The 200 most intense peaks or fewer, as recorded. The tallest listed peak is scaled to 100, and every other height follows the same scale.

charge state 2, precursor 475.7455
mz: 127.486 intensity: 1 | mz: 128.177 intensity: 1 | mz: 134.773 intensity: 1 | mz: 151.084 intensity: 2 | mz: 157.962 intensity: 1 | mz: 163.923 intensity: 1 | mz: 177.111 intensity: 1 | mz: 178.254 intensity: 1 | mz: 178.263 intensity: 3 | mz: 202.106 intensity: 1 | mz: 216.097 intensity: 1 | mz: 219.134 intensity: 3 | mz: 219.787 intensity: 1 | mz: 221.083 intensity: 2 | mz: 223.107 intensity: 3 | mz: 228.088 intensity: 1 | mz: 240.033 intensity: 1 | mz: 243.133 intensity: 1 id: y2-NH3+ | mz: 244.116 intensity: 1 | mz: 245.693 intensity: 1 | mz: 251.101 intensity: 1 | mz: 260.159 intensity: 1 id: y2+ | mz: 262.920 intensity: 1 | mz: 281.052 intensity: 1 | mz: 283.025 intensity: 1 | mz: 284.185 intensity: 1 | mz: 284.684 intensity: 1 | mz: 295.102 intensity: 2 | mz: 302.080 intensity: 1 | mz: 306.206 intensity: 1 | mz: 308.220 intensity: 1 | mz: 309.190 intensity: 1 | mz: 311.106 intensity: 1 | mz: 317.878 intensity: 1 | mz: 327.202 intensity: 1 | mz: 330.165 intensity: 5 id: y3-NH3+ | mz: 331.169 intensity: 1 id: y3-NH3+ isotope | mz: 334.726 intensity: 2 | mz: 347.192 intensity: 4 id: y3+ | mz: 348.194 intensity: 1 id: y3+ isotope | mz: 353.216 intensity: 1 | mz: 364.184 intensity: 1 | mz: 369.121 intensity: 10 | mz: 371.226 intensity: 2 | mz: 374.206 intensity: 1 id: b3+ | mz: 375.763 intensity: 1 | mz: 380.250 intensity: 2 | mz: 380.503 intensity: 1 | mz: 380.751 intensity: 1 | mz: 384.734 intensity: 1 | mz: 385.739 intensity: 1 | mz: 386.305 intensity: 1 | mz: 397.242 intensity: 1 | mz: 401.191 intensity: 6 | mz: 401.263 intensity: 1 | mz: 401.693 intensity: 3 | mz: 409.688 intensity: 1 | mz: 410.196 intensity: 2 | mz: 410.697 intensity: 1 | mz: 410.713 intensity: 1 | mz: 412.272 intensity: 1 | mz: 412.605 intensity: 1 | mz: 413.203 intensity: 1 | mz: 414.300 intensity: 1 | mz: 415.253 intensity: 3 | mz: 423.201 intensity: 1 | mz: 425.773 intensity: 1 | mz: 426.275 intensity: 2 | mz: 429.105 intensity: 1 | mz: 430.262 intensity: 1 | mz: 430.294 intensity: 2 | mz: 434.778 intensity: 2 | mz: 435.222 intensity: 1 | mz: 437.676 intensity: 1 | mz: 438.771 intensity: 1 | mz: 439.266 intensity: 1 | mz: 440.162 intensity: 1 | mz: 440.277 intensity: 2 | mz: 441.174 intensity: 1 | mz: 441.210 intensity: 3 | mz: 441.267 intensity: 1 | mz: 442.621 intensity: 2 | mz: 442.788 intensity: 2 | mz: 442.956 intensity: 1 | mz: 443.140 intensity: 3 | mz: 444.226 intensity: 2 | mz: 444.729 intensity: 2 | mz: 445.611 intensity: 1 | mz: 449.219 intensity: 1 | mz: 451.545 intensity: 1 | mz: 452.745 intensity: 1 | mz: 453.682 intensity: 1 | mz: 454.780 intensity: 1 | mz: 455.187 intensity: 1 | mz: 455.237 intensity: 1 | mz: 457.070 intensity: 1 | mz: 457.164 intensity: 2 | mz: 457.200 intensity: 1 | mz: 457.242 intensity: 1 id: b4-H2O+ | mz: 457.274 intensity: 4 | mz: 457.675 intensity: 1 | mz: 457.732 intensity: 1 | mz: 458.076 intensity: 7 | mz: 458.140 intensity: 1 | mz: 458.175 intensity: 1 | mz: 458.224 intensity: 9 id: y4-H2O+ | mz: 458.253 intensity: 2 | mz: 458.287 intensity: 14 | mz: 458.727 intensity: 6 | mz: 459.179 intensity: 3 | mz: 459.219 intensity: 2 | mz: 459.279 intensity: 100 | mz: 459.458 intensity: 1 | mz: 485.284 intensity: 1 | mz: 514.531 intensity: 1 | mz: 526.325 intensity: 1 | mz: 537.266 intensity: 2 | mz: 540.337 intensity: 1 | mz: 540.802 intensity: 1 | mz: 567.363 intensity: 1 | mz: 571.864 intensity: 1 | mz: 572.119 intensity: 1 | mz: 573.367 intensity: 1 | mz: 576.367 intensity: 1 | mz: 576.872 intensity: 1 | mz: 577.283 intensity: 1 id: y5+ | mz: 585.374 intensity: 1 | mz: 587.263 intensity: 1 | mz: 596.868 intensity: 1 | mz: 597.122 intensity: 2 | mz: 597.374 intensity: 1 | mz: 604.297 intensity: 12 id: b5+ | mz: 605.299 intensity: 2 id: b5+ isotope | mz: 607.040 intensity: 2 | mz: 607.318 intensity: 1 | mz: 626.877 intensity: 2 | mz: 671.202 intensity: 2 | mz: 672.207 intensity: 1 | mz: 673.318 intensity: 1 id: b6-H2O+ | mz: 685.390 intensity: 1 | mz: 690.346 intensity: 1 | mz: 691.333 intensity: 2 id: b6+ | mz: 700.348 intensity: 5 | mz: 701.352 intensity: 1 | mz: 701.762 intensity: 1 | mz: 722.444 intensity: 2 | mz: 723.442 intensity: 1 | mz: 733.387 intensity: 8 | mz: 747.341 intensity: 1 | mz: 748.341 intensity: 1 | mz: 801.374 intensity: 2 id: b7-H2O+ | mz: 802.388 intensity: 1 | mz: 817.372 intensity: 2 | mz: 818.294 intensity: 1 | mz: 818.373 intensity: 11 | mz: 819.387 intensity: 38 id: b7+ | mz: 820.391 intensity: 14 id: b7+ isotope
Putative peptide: YPLTESQL (prob. 0.90)
Calculated monoisotopic mass: 949.4757 Da
Error: +0.8 ppm
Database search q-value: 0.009
Species: Homo sapiens
Precursor neutral mass: 949.476 Da

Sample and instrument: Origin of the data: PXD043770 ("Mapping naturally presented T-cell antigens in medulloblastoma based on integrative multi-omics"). Species of origin: Homo sapiens. Sample details: material: brain tumor tissue; clinical group: medulloblastoma; extract: HLA class I immunoprecipitation (W6/32). No protease step here; the peptides were measured undigested. Fragmentation was carried out by CID, with Orbitrap Fusion Lumos as the instrument.